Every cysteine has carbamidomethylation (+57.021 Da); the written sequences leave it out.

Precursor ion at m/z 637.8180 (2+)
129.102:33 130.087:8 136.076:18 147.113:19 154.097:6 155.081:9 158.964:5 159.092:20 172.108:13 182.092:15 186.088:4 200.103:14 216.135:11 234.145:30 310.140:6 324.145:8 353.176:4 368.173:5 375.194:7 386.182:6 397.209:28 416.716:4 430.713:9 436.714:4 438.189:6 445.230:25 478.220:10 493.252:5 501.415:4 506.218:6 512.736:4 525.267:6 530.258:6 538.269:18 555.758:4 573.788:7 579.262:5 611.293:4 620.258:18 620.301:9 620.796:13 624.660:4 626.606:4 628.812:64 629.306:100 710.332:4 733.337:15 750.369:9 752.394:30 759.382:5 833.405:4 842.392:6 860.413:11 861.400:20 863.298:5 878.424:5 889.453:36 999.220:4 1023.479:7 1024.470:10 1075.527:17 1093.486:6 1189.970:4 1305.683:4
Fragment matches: 147.113: y1+, 234.145: y2+, 397.209: y3+, 525.267: y4+, 752.394: y6+, 889.453: y7+, 445.230: y7++, 1075.527: y8+, 538.269: y8++, 573.788: y9++, 200.103: b2+, 386.182: b3+, 750.369: b6+, 878.424: b7+, 129.102: y1-H2O+, 130.087: y1-NH3+, 216.135: y2-H2O+, 436.714: y7-NH3++, 182.092: b2-H2O+, 368.173: b3-H2O+, 506.218: b4-NH3+, 620.258: b5-NH3+, 310.140: b5-H2O++, 733.337: b6-NH3+, 860.413: b7-H2O+, 861.400: b7-NH3+, 430.713: b7-H2O++, 1023.479: b8-H2O+, 1024.470: b8-NH3+, 512.736: b8-NH3++, 555.758: b9-H2O++, 172.108: a2+, 628.812: parent-H2O++, 629.306: parent-NH3++, 324.145: int. WH, 438.189: int. WHN, 493.252: int. HNLQ, 136.076: immonium Y, 159.092: immonium W
Call: QAWHNLQYSK
Match confidence: near certain
Modified residues: none; Molecular formula: C58H83N17O16; Calculated mass: 1273.6204 Da; Mass error: +0.8 ppm; Explained intensity: 83%; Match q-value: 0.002; Order taken from the database: N5-L6

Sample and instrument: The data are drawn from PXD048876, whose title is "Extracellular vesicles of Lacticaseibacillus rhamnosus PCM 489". Sample conditions: organism: Lacticaseibacillus rhamnosus; strain: PCM 489; material: extracellular vesicles; medium: MRS agar. Proteins were digested with trypsin. MS used: Q Exactive HF.